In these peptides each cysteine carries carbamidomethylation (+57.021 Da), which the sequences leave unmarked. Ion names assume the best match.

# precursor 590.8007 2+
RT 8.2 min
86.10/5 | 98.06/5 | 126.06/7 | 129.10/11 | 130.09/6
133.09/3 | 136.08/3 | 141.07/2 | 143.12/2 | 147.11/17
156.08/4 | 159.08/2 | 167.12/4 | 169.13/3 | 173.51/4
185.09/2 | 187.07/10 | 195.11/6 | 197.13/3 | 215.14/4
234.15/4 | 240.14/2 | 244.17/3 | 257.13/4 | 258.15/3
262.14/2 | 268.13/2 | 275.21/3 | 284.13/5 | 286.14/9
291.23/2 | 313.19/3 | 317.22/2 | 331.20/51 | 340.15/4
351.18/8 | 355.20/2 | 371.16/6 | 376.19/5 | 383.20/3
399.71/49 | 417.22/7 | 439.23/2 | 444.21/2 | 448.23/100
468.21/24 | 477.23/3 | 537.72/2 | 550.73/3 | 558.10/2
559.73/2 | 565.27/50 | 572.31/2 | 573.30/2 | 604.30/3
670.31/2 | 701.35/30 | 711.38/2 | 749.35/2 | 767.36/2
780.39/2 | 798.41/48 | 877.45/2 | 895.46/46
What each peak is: {"147.11": "y1", "234.15": "y2", "331.20": "y3", "604.30": "y6", "701.35": "y7", "351.18": "y7(2+)", "798.41": "y8", "399.71": "y8(2+)", "895.46": "y9", "448.23": "y9(2+)", "187.07": "b2", "286.14": "b3", "383.20": "b4", "129.10": "y1-18", "130.09": "y1-17", "313.19": "y3-18", "780.39": "y8-18", "877.45": "y9-18", "439.23": "y9-18(2+)", "268.13": "b3-18", "159.08": "a2", "258.15": "a3", "355.20": "a4", "167.12": "int. PP-28", "169.13": "int. VP-28", "185.09": "int. PS", "195.11": "int. PP", "197.13": "int. VP", "284.13": "int. ADP", "371.16": "int. PSAD", "468.21": "int. PPSAD", "565.27": "int. PPPSAD"}
Candidate peptides:
* ADVPPPSADPSK (99%)
Mods: none; Bonds covered: 8 of 11; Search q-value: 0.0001; From protein: Suppressor protein STM1 (STM1, P39015); Location: 35-46; Precursor neutral mass: 1179.587 Da

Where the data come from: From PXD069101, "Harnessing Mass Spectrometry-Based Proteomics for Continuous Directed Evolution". In terms of species, the sample is from Saccharomyces cerevisiae. The sample: method: nano C18 LC, Orbitrap Fusion DDA, label-free. Peptides were produced with trypsin as the protease. Dissociation method: HCD.